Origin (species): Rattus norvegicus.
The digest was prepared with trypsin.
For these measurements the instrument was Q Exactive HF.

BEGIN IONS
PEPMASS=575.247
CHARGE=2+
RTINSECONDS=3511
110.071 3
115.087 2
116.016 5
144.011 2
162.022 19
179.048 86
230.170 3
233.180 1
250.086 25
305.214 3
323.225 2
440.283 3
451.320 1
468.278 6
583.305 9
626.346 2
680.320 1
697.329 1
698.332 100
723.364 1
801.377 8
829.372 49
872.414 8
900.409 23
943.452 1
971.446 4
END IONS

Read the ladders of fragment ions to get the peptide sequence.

Since the precursor at m/z 575.247 has charge 2+, its neutral mass is 1148.479 Da.

Reading the b ions from the N-terminus, with a proton (1.007) as the start:
b1 468.278: +467.271 = Y with the terminal +304.21
b2 583.305: +115.027 = D
b3 698.332: +115.027 = D
b4 829.372: +131.040 = M
b5 900.409: +71.037 = A
b6 971.446: +71.037 = A
Whole peptide (MH+, less water) minus the last b ion: 160.03 = C(+57.02)

The peptide in the match is (+304.21)-YDDMAAC(+57.02), at 1148.480 Da by calculation.

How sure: confident
Ion assignments: 179.048 -> y1; 250.086 -> y2; 468.278 -> b1; 583.305 -> b2; 698.332 -> b3; 829.372 -> b4; 900.409 -> b5; 971.446 -> b6; 680.320 -> b3-H2O; 440.283 -> a1; 801.377 -> a4; 872.414 -> a5; 943.452 -> a6; 305.214 -> tag ion